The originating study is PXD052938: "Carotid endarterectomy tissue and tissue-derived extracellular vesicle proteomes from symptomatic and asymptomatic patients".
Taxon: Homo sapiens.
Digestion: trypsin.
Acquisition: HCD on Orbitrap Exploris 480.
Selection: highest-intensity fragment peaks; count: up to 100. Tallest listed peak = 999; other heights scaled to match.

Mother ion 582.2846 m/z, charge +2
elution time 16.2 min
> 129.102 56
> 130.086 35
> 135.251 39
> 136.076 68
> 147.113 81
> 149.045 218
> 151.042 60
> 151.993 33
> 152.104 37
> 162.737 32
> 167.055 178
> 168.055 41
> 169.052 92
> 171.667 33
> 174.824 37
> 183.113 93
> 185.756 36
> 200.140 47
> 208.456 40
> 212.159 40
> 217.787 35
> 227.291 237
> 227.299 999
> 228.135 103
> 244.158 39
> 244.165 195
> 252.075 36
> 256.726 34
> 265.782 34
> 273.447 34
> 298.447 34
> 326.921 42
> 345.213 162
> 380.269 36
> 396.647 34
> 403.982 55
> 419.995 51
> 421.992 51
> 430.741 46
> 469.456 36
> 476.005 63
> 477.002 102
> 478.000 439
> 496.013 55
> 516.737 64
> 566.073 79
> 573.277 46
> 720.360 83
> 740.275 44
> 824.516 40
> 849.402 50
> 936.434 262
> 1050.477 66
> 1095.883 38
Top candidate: LNSEM[Oxidation]DITPK (prob. 99%)
PTMs: oxidation on M5; Calculated monoisotopic mass: 1162.5540 Da; Cleavages seen: 7 of 9; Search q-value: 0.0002; Protein: Myoferlin (MYOF, Q9NZM1); Protein's organism: Homo sapiens; Observed mass: 1162.555 Da; Residues whose order the peaks leave open: M5-I7
Identified fragments: 936.434 [y8], 244.165 [y2], 345.213 [y3], 228.135 [b2], 720.360 [y6], 147.113 [y1], 1050.477 [y9], 516.737 [y9-H2O(2+)], 129.102 [y1-H2O], 849.402 [y7], 200.140 [a2], 573.277 [prec-H2O(2+)], 130.086 [y1-NH3]